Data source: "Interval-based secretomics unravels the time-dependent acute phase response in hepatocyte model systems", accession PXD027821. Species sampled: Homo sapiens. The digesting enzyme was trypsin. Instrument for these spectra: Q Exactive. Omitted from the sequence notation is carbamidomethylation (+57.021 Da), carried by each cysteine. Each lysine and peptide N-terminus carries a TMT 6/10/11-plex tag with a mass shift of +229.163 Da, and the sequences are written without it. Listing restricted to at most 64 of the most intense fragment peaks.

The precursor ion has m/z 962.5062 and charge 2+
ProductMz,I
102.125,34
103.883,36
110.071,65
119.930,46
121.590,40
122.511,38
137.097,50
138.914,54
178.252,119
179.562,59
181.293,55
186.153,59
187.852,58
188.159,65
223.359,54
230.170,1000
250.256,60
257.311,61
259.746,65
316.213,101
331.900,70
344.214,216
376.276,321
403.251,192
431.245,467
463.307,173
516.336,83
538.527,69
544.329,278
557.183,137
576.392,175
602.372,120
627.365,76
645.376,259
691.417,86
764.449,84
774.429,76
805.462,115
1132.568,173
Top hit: NSLTFPDDNDISK
Estimated confidence: 99%
Close rivals: none
Molecular formula: C78[13C]8H136N18[15N]2O29
Monoisotopic mass: 1922.9991 Da
Mass error: -0.7 ppm
Matched intensity: 72%
Backbone bonds with an ion: 10 of 12
From protein: Rho-associated protein kinase 1 (ROCK1, Q13464)
Position in protein: 295-307
Taxon: Homo sapiens
Residues the ladder does not order: P6-D8
Ions assigned:
whole tag 230.170
b1+ 344.214
y1+ 376.276
a2+ 403.251
b2+ 431.245
y2+ 463.307
a3+ 516.336
b3+ 544.329
PDDND internal 557.183
y3+ 576.392
b4-H2O+ 627.365
b4+ 645.376
y4+ 691.417
b5-H2O+ 774.429
y5+ 805.462
y8+ 1132.568